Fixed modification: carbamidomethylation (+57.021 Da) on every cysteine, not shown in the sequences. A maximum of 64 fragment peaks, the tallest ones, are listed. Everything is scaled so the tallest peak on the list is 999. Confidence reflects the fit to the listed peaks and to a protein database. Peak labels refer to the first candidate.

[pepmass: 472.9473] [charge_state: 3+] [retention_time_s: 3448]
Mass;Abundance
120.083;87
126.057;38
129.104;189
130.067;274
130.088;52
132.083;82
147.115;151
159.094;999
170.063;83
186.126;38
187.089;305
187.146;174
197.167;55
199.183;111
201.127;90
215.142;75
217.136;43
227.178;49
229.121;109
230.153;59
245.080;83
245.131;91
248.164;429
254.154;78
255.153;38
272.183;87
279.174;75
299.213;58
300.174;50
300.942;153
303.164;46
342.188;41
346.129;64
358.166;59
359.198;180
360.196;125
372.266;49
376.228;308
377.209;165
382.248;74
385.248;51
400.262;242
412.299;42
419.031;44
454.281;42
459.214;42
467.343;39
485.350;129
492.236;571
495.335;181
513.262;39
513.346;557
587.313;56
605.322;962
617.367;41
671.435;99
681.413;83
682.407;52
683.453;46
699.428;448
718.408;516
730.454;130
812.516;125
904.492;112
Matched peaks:
- 129.10: y1-H2O
- 130.09: y1-NH3
- 147.12: y1
- 159.09: W immonium
- 186.13: b2
- 187.15: int. TL-CO
- 199.18: int. LL-CO
- 201.13: int. LD-CO
- 215.14: int. TL
- 227.18: int. LL
- 229.12: int. LD
- 230.15: y2-H2O
- 245.08: int. DE
- 248.16: y2
- 300.17: int. LW
- 303.16: y5++
- 346.13: int. DET
- 358.17: int. LDE
- 359.20: y3-H2O
- 372.27: a4
- 377.21: y3
- 382.25: b4-H2O
- 385.25: int. GTLL
- 400.26: b4
- 459.21: int. LDET
- 485.35: a5
- 492.24: y4
- 495.34: b5-H2O
- 513.35: b5
- 587.31: y5-H2O
- 605.32: y5
- 671.44: a6
- 681.41: b6-H2O
- 682.41: b6-NH3
- 699.43: b6
- 718.41: y6
- 812.52: b7
- 904.49: y7
Suggested sequence: KGTLLWLLDETK
Assignment confidence: firm
Mods: none
Molecular formula: C66H109N15O19
Monoisotopic mass: 1415.8024 Da
Error: +12.4 ppm
Share of listed intensity explained: 75%
Backbone bonds with an ion: 9 of 11
Measured neutral mass: 1415.820 Da

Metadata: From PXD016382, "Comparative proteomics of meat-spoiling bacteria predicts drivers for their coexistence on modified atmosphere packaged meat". Conditions of this sample: material: bacterial cells; medium: meat simulation medium; time: exponential growth phase. Protein digestion was performed with trypsin. Spectra were recorded on Q Exactive HF-X using HCD fragmentation.